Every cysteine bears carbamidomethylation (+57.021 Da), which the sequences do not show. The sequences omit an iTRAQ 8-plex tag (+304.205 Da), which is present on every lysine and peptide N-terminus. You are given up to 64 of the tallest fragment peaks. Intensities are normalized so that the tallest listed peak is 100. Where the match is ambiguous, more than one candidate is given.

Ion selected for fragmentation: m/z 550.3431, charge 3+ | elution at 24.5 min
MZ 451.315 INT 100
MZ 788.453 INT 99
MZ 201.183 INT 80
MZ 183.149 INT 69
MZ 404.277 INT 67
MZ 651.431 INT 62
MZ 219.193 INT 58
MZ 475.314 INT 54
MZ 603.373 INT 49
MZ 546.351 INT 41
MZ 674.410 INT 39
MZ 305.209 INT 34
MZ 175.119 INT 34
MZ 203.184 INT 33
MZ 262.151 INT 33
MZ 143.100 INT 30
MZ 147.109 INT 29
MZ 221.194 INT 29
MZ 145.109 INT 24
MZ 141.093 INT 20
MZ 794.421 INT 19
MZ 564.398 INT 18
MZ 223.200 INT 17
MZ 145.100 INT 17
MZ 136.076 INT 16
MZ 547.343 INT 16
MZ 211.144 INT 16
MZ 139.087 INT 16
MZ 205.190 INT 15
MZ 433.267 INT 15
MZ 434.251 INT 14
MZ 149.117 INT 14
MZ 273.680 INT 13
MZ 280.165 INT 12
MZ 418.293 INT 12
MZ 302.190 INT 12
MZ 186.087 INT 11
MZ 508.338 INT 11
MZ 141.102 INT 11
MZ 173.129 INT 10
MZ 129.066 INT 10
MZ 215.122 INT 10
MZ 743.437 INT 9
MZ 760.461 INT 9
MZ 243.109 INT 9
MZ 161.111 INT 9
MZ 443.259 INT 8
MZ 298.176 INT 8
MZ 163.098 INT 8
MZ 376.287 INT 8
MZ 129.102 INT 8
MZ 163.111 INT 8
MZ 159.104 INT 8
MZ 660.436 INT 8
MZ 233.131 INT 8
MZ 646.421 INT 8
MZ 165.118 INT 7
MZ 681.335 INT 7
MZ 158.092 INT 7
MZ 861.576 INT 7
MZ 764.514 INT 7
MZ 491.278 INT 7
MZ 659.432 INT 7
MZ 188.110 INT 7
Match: VAAGANPISLK, probability 99%
Molecular formula: C60[13C]14H129N19[15N]2O20 | Error: -3.5 ppm | Intensity explained: 42% | Source protein: Chaperonin GroEL (groEL1, B0JUI2) | Position in protein: 106-116 | Species: Microcystis aeruginosa | Neutral mass: 1648.007 Da | Termini: one end was not made by the enzyme | Stretches of unproven order: none
Assignments:
243.109	int. GAN
280.165	int. PIS-H2O
298.176	int. PIS
305.209	intact tag
376.287	a1
404.277	b1
451.315	y1
475.314	b2
546.351	b3
564.398	y2
603.373	b4
651.431	y3
674.410	b5
760.461	a6
764.514	y4
788.453	b6

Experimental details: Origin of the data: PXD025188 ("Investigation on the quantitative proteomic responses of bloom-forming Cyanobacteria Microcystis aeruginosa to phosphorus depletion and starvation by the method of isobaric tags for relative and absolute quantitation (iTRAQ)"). The origin of the sample is Microcystis aeruginosa. Cells ground in liquid nitrogen, TCA/acetone precipitation, SDT lysis, FASP trypsin digestion, 8-plex iTRAQ labelling, pooled, SCX fractionation into 15 fractions, C18 nanoLC-MS/MS (60 min) on Q Exactive, positive mode, top-10 HCD. Conditions of this sample: strain: FACHB-905; material: cells; medium: BG-11 with varied phosphorus; time: 7 days; mixed conditions: phosphorus 5.4 mg/L (2 replicates), 0.054 mg/L (3 replicates), 0 mg/L (3 replicates); fraction: SCX fraction 6. Protease: trypsin. Instrument and fragmentation method: Q Exactive HF, HCD.